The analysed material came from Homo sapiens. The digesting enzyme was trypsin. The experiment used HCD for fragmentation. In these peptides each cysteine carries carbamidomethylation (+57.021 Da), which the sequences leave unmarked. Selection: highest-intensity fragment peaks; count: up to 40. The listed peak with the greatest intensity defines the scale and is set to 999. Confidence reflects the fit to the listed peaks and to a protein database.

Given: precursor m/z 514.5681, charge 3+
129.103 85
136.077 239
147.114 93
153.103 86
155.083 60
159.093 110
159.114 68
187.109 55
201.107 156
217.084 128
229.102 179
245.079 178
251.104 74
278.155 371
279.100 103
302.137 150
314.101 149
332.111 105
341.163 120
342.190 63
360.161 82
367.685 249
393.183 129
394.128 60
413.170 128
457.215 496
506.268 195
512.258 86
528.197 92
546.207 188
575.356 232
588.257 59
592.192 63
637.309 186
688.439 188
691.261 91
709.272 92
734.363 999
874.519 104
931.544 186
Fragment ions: y1 +K at 147.11, y2 +M at 278.16, y3 +D at 393.18, y4 +L at 506.27, y5 +M at 637.31, y6 +P at 734.36, y6++ at 367.69, b2 +DE at 245.08, b3 +S at 332.11, b5 +VD at 546.21, b6 +Y at 709.27, y1-H2O at 129.10, b3-H2O at 314.10, b4-H2O at 413.17, b5-H2O at 528.20, b6-H2O at 691.26, a2 at 217.08, int SV-CO at 159.11, int SV at 187.11, int PM-CO at 201.11, int PM at 229.10, int DY-CO at 251.10, int DY at 279.10, int SVD at 302.14, int PML at 342.19, int MLD at 360.16, int PMLD at 457.22, int PMLDM at 588.26, immonium Y at 136.08
Potential peptides:
#1 DESVDYVPMLDMK | very strong
PTMs: none; Formula: C66H104N14O24S2; Precursor error: +2.3 ppm; Matched intensity: 80%; Bond coverage: 10 of 12; Neutral mass: 1540.682 Da